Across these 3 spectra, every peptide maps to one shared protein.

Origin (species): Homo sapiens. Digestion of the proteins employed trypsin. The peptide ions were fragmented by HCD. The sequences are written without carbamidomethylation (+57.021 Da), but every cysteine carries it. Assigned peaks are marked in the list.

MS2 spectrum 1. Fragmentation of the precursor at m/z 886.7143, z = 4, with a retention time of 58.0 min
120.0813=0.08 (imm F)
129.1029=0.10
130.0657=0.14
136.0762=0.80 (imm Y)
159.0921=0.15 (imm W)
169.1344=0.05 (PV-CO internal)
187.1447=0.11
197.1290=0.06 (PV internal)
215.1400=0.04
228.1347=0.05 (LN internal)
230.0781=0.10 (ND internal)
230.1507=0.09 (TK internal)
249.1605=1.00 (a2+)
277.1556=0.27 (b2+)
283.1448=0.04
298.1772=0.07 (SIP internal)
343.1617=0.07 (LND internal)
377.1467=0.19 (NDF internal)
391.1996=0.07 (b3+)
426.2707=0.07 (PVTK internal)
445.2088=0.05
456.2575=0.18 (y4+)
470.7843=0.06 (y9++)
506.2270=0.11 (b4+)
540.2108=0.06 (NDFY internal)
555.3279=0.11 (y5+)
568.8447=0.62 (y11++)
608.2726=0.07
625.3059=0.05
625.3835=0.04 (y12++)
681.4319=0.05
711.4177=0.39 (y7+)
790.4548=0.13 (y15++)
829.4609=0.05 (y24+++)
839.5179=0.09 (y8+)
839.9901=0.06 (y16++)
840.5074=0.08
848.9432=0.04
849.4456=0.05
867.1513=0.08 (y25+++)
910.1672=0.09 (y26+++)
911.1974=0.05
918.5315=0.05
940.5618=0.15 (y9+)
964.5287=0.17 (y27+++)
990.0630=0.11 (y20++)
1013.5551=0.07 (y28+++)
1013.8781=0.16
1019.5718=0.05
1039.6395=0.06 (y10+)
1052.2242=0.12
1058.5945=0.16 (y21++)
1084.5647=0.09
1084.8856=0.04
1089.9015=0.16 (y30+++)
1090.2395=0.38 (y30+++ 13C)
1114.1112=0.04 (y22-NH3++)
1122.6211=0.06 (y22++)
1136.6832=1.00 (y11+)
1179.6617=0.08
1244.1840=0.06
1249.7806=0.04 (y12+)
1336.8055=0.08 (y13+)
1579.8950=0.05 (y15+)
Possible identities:
#1 YLNDFYELELQHGSGVVGWSIPVTKGVVPSPR (prob. 99%)

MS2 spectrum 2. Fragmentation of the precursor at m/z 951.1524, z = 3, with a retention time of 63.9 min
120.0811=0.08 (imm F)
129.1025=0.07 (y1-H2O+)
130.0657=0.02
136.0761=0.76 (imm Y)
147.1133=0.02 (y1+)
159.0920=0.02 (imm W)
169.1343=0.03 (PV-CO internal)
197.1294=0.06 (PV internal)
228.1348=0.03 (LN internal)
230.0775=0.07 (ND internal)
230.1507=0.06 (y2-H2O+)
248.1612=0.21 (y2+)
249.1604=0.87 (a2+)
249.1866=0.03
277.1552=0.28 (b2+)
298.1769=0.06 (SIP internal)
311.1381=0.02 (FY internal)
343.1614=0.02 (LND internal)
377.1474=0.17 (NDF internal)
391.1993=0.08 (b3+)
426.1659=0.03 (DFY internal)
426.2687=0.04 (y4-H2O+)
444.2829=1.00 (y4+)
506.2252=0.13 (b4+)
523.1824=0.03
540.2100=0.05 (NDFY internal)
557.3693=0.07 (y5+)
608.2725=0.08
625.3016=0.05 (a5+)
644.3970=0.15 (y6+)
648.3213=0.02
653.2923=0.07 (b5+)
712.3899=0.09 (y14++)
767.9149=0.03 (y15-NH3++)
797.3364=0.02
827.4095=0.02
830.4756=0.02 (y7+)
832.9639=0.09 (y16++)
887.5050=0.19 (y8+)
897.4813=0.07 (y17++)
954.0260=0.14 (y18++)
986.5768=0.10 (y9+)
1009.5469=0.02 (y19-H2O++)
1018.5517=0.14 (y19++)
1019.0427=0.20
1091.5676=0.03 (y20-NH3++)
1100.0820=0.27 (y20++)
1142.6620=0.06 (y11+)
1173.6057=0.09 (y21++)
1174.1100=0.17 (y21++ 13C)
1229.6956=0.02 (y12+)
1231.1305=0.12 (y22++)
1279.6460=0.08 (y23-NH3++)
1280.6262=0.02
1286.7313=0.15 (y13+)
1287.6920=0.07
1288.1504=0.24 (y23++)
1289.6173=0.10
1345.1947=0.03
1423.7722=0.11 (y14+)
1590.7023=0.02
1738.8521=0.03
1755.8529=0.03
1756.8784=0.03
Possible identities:
#1 YLNDFYELELQHGSGVVGWSIPVTK (prob. 99%)

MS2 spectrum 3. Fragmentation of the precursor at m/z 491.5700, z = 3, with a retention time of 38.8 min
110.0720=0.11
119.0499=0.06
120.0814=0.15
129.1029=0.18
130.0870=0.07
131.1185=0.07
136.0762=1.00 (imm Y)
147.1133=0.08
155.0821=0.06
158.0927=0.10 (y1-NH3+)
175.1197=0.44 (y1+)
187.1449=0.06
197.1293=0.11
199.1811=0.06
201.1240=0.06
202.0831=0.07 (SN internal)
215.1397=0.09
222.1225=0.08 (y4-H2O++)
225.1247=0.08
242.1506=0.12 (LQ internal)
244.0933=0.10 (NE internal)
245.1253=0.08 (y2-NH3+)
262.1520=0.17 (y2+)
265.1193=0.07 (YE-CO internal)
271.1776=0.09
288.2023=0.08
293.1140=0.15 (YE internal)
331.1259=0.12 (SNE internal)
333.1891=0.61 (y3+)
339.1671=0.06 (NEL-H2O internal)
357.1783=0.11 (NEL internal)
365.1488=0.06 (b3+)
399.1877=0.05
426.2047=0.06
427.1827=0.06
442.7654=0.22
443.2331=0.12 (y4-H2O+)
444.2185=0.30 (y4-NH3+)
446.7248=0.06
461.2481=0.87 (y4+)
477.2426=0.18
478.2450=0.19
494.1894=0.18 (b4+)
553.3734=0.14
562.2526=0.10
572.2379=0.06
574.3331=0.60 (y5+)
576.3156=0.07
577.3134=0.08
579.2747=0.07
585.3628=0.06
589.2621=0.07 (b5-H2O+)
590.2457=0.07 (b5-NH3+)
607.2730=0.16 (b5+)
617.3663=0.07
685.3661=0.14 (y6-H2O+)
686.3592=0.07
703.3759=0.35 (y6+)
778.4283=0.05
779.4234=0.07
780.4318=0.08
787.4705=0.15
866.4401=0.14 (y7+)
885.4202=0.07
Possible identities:
#1 YSNELYELQASR (prob. 90%)

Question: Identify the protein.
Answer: Host cell factor 2 (HCFC2, Q9Y5Z7).

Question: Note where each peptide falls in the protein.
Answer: YSNELYELQASR (96-107), YLNDFYELELQHGSGVVGWSIPVTK (159-183), YLNDFYELELQHGSGVVGWSIPVTKGVVPSPR (159-190).

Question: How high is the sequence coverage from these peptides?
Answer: The protein has 792 residues and they cover 44 of them (6%).